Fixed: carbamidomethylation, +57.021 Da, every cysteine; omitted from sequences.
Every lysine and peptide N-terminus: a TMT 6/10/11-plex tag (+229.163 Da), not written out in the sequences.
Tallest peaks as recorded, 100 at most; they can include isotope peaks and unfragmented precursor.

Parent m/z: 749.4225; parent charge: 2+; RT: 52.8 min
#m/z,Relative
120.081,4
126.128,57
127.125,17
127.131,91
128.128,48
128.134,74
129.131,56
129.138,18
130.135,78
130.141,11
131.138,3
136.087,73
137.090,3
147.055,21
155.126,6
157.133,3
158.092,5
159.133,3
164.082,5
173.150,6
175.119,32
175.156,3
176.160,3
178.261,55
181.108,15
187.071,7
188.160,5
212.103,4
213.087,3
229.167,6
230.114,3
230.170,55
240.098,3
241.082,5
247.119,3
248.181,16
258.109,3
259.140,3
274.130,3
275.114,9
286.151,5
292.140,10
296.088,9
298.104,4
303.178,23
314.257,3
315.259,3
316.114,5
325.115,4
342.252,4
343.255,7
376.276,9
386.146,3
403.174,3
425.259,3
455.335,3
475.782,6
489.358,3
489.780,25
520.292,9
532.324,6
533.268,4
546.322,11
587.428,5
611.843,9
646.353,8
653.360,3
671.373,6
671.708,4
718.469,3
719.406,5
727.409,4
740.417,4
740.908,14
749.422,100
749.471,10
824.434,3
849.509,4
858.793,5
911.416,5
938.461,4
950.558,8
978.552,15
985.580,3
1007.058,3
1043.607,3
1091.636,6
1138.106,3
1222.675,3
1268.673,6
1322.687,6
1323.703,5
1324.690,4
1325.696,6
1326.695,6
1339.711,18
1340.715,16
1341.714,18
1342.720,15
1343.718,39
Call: KMMEIMTR - 0.99
Elemental formula: C58[13C]8H118N14[15N]2O16S3
Precursor error: +1.4 ppm
Bond coverage: 7 of 7
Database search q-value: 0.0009
Residues whose order the peaks leave open: none
Fragment ions: 749.42 [prec++] | 127.13 [reporter ion] | 130.14 [reporter ion] | 128.13 [reporter ion] | 126.13 [reporter ion] | 129.13 [reporter ion] | 230.17 [cleaved tag] | 128.13 [reporter ion] | 175.12 [y1] | 489.78 [b4++] | 129.14 [reporter ion] | 127.13 [reporter ion] | 978.55 [b4] | 740.91 [prec-NH3++] | 130.14 [reporter ion] | 546.32 [b5++] | 520.29 [y4] | 611.84 [b6++] | 950.56 [a4] | 1091.64 [b5] | 158.09 [y1-NH3] | 911.42 [y7] | 587.43 [b1] | 740.42 [prec-H2O++] | 849.51 [b3] | 259.14 [y2-NH3] | 1222.68 [b6] | 653.36 [b7-H2O++] | 131.14 [reporter ion] | 718.47 [b2]

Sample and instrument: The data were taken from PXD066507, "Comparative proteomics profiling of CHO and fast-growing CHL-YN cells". The material is from Cricetulus griseus. Conditions of this sample: tmt channels: CHO-K1-IgG cells, CHL-YN-IgG cells, lung tissue (triplicates); fraction: 23. Enzyme used for proteolysis: trypsin. Peptides were fragmented with HCD and the spectra were recorded on Orbitrap Fusion Lumos.